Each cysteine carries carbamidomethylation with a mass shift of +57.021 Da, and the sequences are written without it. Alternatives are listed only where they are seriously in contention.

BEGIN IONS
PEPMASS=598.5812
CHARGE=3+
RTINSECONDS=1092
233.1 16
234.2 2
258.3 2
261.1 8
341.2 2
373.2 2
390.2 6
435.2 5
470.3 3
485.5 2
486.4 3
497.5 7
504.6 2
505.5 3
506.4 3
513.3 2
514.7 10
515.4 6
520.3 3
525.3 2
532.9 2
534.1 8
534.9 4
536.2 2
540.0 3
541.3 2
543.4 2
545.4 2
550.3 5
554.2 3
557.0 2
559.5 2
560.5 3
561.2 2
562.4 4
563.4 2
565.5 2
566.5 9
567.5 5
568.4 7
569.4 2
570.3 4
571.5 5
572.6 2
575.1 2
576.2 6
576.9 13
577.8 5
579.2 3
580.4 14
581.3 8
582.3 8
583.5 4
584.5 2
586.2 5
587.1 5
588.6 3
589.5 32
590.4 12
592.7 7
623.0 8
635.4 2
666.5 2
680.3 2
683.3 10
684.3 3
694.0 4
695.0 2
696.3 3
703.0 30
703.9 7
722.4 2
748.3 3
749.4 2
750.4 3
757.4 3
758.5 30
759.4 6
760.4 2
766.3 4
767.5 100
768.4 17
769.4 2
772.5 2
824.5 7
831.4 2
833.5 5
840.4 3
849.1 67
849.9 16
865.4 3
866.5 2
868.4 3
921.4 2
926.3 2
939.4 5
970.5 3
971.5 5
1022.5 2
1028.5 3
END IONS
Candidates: {"PYECSECGKTFCQK": "99%"}
Chemical formula: C74H112N20O26S3
Calculated monoisotopic mass: 1792.7219 Da
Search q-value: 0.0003
Observed mass: 1792.722 Da
Order taken from the database: S5-E6, G8-K9, T10-F11, C12-K14
Assignments:
233.1,a(2)
261.1,b(2)
390.2,b(3)
435.2,y(3)
514.7,y(8)++
550.3,b(4)
566.5,y(13)+++
623.0,y(10)++
683.3,y(5)
684.3,y(5) isotope
703.0,y(11)++
758.5,y(12)-H2O++
766.3,b(6)
767.5,y(12)++
849.1,y(13)++
868.4,y(7)
926.3,b(7)
1028.5,y(8)

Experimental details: The instrument was Orbitrap Fusion ETD, and the fragmentation method was CID. MS2 resolution: low (0.5 m/z tolerance). Material: synthetic peptides.